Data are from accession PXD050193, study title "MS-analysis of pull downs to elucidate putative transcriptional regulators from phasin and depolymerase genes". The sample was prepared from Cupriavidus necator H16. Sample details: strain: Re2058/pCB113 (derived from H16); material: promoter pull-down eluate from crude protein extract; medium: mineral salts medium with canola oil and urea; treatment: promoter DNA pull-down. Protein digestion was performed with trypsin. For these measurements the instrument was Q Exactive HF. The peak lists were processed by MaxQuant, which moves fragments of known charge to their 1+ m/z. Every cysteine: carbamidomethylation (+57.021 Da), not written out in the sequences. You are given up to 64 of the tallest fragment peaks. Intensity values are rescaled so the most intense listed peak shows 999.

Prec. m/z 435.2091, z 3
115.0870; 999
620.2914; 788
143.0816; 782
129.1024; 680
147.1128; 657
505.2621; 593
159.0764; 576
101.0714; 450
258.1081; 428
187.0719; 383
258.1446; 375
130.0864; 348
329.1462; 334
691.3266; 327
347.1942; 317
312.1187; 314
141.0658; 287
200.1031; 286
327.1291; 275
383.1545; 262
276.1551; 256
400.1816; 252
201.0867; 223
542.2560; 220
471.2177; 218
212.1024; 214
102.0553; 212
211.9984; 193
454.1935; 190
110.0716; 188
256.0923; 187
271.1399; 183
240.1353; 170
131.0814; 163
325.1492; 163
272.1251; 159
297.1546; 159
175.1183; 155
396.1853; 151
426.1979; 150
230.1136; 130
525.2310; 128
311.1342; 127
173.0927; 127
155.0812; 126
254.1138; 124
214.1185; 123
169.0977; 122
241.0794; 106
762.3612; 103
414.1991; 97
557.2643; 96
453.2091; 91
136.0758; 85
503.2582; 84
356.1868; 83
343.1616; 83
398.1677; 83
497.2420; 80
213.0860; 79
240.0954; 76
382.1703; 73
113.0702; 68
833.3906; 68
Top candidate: AAQEAAAADASAEK
ID confidence: 99%
PTMs: none
Chemical formula: C52H86N16O23
Calculated mass: 1302.6052 Da
Mass error: +0.2 ppm
Share of listed intensity explained: 79%
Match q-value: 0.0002
Protein match: Potassium binding protein Kbp (lysM, Q0KCT9)
Protein positions: 22-35
Measured neutral mass: 1302.605 Da
Order taken from the database: A10-S11
Explained peaks: 147.11 (y1), 276.16 (y2), 347.19 (y3), 505.26 (y5), 620.29 (y6), 691.33 (y7), 762.36 (y8), 833.39 (y9), 143.08 (b2), 271.14 (b3), 400.18 (b4), 471.22 (b5), 542.26 (b6), 129.10 (y1-18), 130.09 (y1-17), 258.14 (y2-18), 254.11 (b3-17), 382.17 (b4-18), 383.15 (b4-17), 453.21 (b5-18), 454.19 (b5-17), 525.23 (b6-17), 115.09 (a2), 131.08 (int AS-28), 141.07 (int AS-18), 159.08 (int AS), 173.09 (int EA-28), 187.07 (int AD), 200.10 (int AQ), 201.09 (int EA), 212.10 (int ASA-18), 214.12 (int AAA), 230.11 (int ASA), 240.10 (int QE-18), 258.11 (int QE), 272.13 (int EAA), 311.13 (int AQE-18), 329.15 (int AQE), 343.16 (int EAAA), 101.07 (Imm-Q), 102.06 (Imm-E)